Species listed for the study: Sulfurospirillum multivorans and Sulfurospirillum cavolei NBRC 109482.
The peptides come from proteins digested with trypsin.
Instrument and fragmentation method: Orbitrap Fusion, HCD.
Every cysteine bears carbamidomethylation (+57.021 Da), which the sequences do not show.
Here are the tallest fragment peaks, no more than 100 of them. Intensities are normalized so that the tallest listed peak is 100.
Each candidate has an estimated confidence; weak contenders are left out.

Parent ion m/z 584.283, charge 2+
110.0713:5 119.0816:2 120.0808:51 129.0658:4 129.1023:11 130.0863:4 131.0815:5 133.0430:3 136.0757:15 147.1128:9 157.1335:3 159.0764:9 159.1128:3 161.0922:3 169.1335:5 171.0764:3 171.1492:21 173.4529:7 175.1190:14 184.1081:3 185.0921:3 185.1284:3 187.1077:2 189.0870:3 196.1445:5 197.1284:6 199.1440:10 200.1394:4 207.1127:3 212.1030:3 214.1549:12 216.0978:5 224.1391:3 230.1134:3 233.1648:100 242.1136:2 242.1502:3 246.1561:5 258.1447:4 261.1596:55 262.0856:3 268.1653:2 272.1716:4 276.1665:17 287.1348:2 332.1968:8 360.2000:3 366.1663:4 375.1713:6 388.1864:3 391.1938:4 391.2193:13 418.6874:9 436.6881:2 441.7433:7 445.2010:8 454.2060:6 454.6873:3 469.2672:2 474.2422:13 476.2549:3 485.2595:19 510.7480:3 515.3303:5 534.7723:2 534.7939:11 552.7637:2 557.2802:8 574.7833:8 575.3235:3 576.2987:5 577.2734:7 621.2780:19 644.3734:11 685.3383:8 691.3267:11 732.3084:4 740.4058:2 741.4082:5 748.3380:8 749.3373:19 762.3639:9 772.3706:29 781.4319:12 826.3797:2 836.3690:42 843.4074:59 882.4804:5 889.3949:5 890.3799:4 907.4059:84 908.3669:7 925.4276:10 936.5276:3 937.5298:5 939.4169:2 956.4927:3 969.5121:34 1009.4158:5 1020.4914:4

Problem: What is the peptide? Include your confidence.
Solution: FLASQM[+15.9949]NNAR [high, 99%]

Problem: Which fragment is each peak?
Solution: 120.08 is imm(F), 131.08 is int. AS-CO, 157.13 is int. LA-CO, 159.08 is int. AS, 175.12 is y1+, 185.13 is int. LA, 216.10 is int. SQ, 233.16 is a2+, 246.16 is y2+, 261.16 is b2+, 262.09 is int. M[+15.9949]N, 287.13 is int. ASQ, 332.20 is b3+, 360.20 is y3+, 375.17 is y6++, 418.69 is y7++, 445.20 is y8-H2O++, 454.21 is y8++, 474.24 is y4+, 510.75 is y9++, 557.28 is y5-CH4SO+, 621.28 is y5+, 685.34 is y6-CH4SO+, 732.31 is y6-NH3+, 749.34 is y6+, 772.37 is y7-CH4SO+, 836.37 is y7+, 843.41 is y8-CH4SO+, 889.39 is y8-H2O+, 890.38 is y8-NH3+, 907.41 is y8+, 956.49 is y9-CH4SO+, 1020.49 is y9+

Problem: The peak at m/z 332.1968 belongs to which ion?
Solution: m/z 332.1968: b3+, the first 3 residues (FLA), charge 1+.

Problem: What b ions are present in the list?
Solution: b2 and b3.

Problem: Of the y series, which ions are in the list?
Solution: y1, y2, y3, y4, y5, y6, y7, y8 and y9.

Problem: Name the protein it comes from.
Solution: DNA topoisomerase 1 (top1, A0AA86AP95, Sulfurospirillum multivorans), residues 378 to 387.